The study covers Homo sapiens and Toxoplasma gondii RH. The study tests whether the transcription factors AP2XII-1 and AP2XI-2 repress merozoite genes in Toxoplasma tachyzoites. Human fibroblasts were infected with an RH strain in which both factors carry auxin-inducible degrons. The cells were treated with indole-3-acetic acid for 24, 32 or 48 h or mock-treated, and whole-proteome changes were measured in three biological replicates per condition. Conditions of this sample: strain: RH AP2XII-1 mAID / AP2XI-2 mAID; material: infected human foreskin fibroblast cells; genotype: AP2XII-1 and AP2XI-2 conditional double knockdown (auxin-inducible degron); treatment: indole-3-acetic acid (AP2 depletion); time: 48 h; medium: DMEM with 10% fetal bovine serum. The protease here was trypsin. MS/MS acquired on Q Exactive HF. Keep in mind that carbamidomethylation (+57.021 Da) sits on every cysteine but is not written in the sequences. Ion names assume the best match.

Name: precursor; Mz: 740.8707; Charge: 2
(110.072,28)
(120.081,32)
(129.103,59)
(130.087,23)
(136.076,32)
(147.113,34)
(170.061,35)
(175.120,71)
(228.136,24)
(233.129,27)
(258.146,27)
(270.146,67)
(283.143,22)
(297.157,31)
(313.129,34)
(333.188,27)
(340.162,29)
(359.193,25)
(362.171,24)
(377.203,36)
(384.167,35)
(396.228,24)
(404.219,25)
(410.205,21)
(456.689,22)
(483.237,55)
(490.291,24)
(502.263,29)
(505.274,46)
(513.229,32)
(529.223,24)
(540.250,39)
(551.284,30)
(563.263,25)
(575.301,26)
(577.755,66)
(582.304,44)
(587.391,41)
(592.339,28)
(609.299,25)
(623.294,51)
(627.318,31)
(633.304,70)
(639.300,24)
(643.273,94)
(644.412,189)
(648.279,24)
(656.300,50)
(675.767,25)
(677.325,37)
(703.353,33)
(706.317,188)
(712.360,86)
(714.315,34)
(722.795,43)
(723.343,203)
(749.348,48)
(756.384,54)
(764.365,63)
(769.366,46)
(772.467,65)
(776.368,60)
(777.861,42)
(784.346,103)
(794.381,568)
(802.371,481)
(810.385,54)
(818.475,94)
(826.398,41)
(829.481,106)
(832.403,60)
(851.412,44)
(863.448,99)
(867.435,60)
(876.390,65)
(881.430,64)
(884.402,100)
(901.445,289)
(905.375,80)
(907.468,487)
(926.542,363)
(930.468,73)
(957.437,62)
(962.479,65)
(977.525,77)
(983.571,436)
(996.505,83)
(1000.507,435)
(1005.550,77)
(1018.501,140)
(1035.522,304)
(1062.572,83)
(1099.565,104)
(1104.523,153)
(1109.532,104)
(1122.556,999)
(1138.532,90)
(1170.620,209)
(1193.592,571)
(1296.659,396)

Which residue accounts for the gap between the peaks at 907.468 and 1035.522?
The separation is 128.054, consistent with glutamine (Q) at residue mass 128.059.

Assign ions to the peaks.
175.120: y1, 333.188: y3, 505.274: y5, 723.343: y6, 794.381: y7, 907.468: y8, 1035.522: y9, 1122.556: y10, 1193.592: y11, 359.193: b4, 706.317: y6-NH3, 776.368: y7-H2O, 1018.501: y9-NH3, 270.146: b3-H2O

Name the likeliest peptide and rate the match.
1. SSIASQIAW[+31.9898]TAASR	0.90

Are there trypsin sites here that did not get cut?
Count: 0.

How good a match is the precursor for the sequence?
Using the theoretical m/z of 740.8732, one obtains an error of -3.3 ppm.

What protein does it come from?
Cytosolic Fe-S cluster assembly factor NUBP1 homolog (BN1205_080110, V5BD76, Toxoplasma gondii), residues 179 to 192.

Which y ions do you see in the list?
y1, y3, y5, y6, y7, y8, y9, y10 and y11.